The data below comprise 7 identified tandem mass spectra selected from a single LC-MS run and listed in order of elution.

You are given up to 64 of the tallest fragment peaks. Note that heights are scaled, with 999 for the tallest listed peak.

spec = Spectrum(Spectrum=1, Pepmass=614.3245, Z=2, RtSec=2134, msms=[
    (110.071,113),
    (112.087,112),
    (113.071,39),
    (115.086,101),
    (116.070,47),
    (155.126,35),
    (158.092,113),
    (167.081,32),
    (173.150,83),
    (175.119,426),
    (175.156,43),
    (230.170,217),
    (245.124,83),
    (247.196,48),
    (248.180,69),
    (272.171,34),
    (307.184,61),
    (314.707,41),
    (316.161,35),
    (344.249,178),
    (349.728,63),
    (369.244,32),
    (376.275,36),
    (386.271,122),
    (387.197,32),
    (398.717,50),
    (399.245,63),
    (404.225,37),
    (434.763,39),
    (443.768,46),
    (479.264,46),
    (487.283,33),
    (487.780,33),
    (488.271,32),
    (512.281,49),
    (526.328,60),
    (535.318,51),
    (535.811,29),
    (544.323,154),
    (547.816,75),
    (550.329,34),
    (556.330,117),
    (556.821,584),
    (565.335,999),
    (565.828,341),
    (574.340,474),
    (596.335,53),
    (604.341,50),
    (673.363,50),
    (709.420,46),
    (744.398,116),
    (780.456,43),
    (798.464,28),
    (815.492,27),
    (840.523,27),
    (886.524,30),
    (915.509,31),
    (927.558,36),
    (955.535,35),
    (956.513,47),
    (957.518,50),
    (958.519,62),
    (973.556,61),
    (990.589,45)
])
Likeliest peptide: [TMT6plex]-RAS[Phospho]SIAASR [0.98]
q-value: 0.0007
Protein: Tetratricopeptide repeat protein 7A (TTC7A, Q9ULT0)
Organism: Homo sapiens
Precursor neutral mass: 1226.634 Da
Assignments: y1 175.119 | y4 404.225 | y6 604.341 | b1 386.271 | y1-17 158.092 | y2-17 245.124 | y3-17 316.161 | y4-17 387.197 | y7-98 673.363 | y8-98 744.398 | b3-98 526.328 | b4-98^2 307.184 | b6-98^2 399.245 | b7-98^2 434.763 | b8-98 955.535 | parent-98^2 565.335 | imm(R-17) 112.087 | tag ion 230.170

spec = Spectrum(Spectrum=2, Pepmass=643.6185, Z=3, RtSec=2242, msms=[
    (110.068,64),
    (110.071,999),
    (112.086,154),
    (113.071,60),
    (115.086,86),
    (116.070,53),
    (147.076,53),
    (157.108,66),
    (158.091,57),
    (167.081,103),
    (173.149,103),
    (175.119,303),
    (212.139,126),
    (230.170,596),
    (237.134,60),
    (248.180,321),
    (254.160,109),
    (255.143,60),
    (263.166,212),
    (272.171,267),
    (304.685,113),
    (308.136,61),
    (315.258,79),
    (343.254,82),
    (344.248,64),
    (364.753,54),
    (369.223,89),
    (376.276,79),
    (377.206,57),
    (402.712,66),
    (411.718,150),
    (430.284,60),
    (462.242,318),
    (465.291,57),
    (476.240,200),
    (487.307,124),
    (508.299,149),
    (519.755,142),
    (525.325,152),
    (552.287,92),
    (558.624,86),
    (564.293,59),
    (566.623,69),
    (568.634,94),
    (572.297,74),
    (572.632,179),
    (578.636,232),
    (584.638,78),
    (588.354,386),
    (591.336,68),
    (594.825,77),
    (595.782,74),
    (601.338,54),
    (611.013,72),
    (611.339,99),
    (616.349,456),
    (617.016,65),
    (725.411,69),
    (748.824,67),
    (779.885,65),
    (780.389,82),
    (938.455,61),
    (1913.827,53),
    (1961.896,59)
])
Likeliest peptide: [TMT6plex]-LSGEHS[Phospho]ESST[Phospho]PRPR [0.90]
Protein: Pogo transposable element with ZNF domain (POGZ, Q7Z3K3)
Organism: Homo sapiens
Precursor neutral mass: 1927.834 Da
Assignments: y1 175.119 | y2 272.171 | y4 525.325 | y4^2 263.166 | b1 343.254 | b2 430.284 | b3 487.307 | b4 616.349 | b5^2 377.206 | y1-18 157.108 | y1-17 158.091 | y2-18 254.160 | y2-17 255.143 | y4-17 508.299 | y5-98^2 304.685 | b6-98^2 411.718 | b7-98^2 476.240 | b8-98^2 519.755 | a1 315.258 | a4 588.354 | imm(H) 110.071 | imm(R-17) 112.086 | tag ion 230.170

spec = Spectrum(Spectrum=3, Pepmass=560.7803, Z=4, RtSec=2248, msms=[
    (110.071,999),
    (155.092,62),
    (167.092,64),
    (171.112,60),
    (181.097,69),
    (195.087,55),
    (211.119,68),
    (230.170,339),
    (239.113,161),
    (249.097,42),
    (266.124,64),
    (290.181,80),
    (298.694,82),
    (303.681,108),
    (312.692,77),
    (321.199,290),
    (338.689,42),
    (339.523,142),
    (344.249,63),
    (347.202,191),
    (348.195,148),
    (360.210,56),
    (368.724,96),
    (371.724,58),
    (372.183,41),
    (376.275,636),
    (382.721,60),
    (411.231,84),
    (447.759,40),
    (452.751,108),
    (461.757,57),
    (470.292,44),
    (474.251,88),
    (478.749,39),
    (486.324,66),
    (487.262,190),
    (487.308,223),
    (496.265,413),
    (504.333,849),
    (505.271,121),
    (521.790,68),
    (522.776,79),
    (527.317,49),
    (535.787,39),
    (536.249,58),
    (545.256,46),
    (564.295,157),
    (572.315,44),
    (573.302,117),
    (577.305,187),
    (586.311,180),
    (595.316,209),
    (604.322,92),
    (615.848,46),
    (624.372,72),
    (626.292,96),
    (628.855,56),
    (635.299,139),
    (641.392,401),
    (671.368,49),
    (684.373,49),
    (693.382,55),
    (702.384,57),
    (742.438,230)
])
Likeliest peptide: [TMT6plex]-RTHS[Phospho]AGTS[Phospho]PTITHQK[TMT6plex] [0.90]
Protein: Insulin receptor substrate 1 (IRS1, P35568)
Organism: Homo sapiens
Precursor neutral mass: 2239.092 Da
Assignments: y1 376.275 | y2 504.333 | y3 641.392 | y3^2 321.199 | y4 742.438 | y4^2 371.724 | y7^2 527.317 | b3 624.372 | b3^2 312.692 | y2-18 486.324 | y2-17 487.308 | b2-17 470.292 | b4-98^2 347.202 | b5-98^2 382.721 | b6-98^2 411.231 | b7-98^2 461.757 | b8-98^2 545.256 | internal-TH-28 211.119 | internal-TH 239.113 | internal-HQ 266.124 | imm(H) 110.071 | tag ion 230.170

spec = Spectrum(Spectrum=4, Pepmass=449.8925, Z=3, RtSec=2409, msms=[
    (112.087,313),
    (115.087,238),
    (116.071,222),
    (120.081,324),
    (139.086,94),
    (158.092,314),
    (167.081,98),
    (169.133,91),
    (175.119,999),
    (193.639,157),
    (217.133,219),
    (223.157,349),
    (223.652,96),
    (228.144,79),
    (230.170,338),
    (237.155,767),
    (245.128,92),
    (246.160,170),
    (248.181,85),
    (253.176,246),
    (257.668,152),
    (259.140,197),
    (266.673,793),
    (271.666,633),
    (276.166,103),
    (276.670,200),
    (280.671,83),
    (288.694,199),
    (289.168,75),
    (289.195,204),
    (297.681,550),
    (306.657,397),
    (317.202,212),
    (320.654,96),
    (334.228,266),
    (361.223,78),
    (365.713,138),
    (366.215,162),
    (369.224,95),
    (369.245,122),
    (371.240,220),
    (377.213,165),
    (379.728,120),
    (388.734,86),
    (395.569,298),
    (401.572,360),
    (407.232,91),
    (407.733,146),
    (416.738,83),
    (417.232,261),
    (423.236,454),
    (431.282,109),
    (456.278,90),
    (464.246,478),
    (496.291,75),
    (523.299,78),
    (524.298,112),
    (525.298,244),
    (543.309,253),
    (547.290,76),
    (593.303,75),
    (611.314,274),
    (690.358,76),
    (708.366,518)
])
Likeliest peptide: [TMT6plex]-SRS[Phospho]PFSTTR [0.99]
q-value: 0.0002
Protein: E3 ubiquitin-protein ligase Praja-1 (PJA1, Q8NG27)
Organism: Homo sapiens
Precursor neutral mass: 1346.656 Da
Assignments: y1 175.119 | y2 276.166 | y3 377.213 | y4 464.246 | y5 611.314 | y6 708.366 | b1 317.202 | b2^2 237.155 | b3^2 320.654 | y1-17 158.092 | y2-17 259.140 | y5-18 593.303 | y6-18 690.358 | b2-17 456.278 | b3-98^2 271.666 | parent-98^3 417.232 | imm(R-17) 112.087 | imm(F) 120.081 | tag ion 230.170

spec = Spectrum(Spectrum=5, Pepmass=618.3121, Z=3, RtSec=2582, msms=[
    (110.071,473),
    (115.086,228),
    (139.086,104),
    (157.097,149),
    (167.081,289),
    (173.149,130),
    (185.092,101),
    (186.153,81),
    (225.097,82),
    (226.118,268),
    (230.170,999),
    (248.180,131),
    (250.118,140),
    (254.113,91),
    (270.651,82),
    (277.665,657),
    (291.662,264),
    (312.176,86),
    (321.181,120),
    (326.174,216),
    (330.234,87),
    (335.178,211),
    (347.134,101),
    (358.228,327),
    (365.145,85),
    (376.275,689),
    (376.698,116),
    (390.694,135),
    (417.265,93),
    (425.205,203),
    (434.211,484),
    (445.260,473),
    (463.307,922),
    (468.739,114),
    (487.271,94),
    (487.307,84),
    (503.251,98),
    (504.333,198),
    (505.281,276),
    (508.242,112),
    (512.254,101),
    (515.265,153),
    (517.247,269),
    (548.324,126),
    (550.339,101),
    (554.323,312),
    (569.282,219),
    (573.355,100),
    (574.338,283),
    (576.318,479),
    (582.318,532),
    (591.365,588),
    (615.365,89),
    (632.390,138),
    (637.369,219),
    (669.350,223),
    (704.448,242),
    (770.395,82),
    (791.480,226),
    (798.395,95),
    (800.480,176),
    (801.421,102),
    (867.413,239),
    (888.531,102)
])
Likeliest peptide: [TMT6plex]-QSHSES[Phospho]PSLQSK[TMT6plex] [0.98]
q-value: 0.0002
Protein: Serine/arginine repetitive matrix protein 2 (SRRM2, Q9UQ35)
Organism: Homo sapiens
Precursor neutral mass: 1851.914 Da
Assignments: y1 376.275 | y2 463.307 | y3 591.365 | y4 704.448 | y5 791.480 | y6 888.531 | b1 358.228 | b2 445.260 | b3 582.318 | b3^2 291.662 | b4 669.350 | b4^2 335.178 | b5 798.395 | y3-18 573.355 | y3-17 574.338 | b4-18^2 326.174 | b5-18^2 390.694 | b6-98 867.413 | b6-98^2 434.211 | a1 330.234 | a2 417.265 | a3 554.323 | a5 770.395 | internal-PS-28 157.097 | internal-PS-18 167.081 | internal-PS 185.092 | internal-SH 225.097 | imm(H) 110.071 | tag ion 230.170

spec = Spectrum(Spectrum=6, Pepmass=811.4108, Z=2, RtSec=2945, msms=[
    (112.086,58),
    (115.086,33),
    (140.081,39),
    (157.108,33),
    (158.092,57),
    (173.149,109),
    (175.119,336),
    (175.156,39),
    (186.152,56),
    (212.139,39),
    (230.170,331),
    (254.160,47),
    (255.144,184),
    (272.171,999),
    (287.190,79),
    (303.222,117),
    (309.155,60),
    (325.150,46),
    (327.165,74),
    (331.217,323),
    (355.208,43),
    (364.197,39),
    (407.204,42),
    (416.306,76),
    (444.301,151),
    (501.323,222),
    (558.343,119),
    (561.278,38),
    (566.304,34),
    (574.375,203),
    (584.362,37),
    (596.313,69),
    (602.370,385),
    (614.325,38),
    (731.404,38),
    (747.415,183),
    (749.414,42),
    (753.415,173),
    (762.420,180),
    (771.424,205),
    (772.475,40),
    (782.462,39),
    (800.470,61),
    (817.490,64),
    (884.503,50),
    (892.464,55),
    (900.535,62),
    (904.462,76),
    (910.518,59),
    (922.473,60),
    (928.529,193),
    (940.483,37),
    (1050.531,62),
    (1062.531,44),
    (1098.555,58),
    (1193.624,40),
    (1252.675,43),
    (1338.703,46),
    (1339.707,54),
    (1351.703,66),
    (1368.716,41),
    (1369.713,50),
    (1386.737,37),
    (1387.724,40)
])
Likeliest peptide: [TMT6plex]-TLGTPTQPGST[Phospho]PR [0.98]
Protein: Nucleoporin NUP35 (NUP35, Q8NFH5)
Organism: Homo sapiens
Precursor neutral mass: 1620.807 Da
Assignments: y1 175.119 | y2 272.171 | b1 331.217 | b2 444.301 | b3 501.323 | b4 602.370 | b6 800.470 | b7 928.529 | y1-18 157.108 | y1-17 158.092 | y2-18 254.160 | y2-17 255.144 | y3-98 355.208 | y6-98 596.313 | y9-98 922.473 | y12-98 1193.624 | b4-18 584.362 | b6-18 782.462 | b7-18 910.518 | b11-98 1252.675 | a1 303.222 | a2 416.306 | a4 574.375 | a6 772.475 | a7 900.535 | parent-98^2 762.420 | internal-PTQ-18 309.155 | internal-PTQ 327.165 | imm(R-17) 112.086 | tag ion 230.170

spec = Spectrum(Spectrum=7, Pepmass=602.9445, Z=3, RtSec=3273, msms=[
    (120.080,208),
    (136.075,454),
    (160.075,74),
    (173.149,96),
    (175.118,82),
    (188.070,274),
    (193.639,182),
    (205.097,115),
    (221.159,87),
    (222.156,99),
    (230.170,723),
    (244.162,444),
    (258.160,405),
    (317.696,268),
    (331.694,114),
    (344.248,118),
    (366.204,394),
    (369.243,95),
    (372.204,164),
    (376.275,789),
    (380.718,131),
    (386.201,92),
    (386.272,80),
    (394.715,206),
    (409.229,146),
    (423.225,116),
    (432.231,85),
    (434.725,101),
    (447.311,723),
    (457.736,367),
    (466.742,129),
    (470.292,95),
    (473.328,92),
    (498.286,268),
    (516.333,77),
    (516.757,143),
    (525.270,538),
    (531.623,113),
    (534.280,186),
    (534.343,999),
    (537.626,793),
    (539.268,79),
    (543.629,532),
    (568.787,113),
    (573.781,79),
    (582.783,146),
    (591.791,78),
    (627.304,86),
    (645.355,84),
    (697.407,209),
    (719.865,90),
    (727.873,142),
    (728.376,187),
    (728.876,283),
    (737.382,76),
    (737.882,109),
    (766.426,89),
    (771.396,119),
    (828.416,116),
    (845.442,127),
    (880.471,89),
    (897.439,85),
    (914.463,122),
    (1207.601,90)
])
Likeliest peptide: [TMT6plex]-REFS[Phospho]GGS[Phospho]YSAK[TMT6plex] [0.95]
Protein: Serine/threonine-protein kinase MRCK alpha (CDC42BPA, Q5VT25)
Organism: Homo sapiens
Precursor neutral mass: 1805.812 Da
Assignments: y1 376.275 | y2 447.311 | y3 534.343 | y4 697.407 | b1 386.272 | b1^2 193.639 | b2^2 258.160 | b3^2 331.694 | y3-18 516.333 | y5-98 766.426 | y7-98 880.471 | b2-17 498.286 | b3-17 645.355 | b4-98^2 366.204 | b5-98^2 394.715 | b6-98 845.442 | b6-98^2 423.225 | imm(F) 120.080 | imm(Y) 136.075 | tag ion 230.170

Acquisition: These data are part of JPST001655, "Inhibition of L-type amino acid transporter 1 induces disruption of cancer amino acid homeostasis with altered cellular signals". The sample analysed here came from Homo sapiens. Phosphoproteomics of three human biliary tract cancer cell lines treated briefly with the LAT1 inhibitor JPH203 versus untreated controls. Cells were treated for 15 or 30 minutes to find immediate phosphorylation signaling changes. The digesting enzyme was trypsin. The instrument used was Q Exactive.